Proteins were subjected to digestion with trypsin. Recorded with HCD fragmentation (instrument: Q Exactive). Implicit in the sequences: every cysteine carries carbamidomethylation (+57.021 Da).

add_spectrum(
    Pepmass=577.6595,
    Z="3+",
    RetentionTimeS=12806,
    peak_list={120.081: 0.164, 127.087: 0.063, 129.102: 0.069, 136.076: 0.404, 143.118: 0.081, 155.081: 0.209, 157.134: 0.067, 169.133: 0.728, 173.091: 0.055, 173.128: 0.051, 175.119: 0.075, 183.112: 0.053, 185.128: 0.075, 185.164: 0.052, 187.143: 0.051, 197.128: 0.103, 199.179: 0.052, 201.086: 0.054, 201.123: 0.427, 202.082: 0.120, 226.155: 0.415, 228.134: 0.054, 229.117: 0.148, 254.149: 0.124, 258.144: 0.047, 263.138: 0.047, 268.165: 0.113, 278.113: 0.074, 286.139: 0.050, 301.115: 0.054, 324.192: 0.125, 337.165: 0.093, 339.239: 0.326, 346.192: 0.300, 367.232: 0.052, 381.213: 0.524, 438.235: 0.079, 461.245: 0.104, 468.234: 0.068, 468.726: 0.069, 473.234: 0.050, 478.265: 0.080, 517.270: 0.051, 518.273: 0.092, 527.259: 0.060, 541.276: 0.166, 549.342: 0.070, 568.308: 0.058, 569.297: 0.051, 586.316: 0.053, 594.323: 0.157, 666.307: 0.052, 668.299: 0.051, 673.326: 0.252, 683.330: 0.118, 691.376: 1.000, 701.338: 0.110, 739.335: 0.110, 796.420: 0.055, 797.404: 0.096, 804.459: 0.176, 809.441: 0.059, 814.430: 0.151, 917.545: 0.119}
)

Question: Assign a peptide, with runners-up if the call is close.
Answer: DILNSSAIILPGVGSFK
Conf.: 99%
Could also be: none in contention

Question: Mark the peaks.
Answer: 381.213 is y3+, 438.235 is y4+, 594.323 is y6+, 691.376 is y7+, 346.192 is y7++, 804.459 is y8+, 917.545 is y9+, 229.117 is b2+, 701.338 is b7+, 814.430 is b8+, 129.102 is y1-H2O+, 324.192 is b3-H2O+, 683.330 is b7-H2O+, 796.420 is b8-H2O+, 797.404 is b8-NH3+, 201.123 is a2+, 127.087 is internal PG-CO, 155.081 is internal PG, 157.134 is internal AI-CO, 185.128 is internal AI, 202.082 is internal NS, 228.134 is internal LN, 254.149 is internal PGV, 268.165 is internal LPG, 367.232 is internal LPGV, 120.081 is imm. F